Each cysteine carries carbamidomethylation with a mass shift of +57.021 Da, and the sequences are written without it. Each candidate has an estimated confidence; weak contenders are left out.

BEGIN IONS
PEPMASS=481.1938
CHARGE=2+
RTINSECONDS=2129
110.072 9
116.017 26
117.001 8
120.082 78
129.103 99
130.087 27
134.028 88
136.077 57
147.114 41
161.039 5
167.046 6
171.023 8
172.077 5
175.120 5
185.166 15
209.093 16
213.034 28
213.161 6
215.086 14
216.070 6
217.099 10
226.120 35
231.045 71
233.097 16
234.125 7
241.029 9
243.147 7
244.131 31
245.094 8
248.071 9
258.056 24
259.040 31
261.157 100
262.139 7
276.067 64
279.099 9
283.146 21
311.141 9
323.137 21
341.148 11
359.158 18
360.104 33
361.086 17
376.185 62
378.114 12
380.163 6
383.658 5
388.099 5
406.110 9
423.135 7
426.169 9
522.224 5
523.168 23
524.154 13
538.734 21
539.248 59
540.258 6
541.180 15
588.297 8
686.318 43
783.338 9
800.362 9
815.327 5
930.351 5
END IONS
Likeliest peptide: CN[+0.9840]FYDNK
Confidence: firm
Other candidates: none close
Modifications: deamidation on N2; Molecular formula: C41H56N10O15S; Monoisotopic mass: 960.3647 Da; Bonds covered: 5 of 6; Protein: Lysosomal protective protein (CTSA, P10619); Position in protein: 246-252; Organism: Homo sapiens; Order not shown by the fragments: C1-N2
Peaks accounted for: 147.114: y1 | 261.157: y2 | 376.185: y3 | 539.248: y4 | 686.318: y5 | 276.067: b2 | 423.135: b3 | 129.103: y1-H2O | 130.087: y1-NH3 | 243.147: y2-H2O | 244.131: y2-NH3 | 359.158: y3-NH3 | 522.224: y4-NH3 | 783.338: y6-H2O | 258.056: b2-H2O | 259.040: b2-NH3 | 406.110: b3-NH3 | 248.071: a2 | 279.099: internal YD | 283.146: internal FY-CO | 311.141: internal FY | 426.169: internal N[+0.9840]FY | 120.082: Imm-F | 136.077: Imm-Y

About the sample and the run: The sample under study is from Homo sapiens. Recorded for this sample: method: Q Exactive, LC-MS/MS. Peptides were produced with trypsin as the protease. Which fragmentation method? HCD.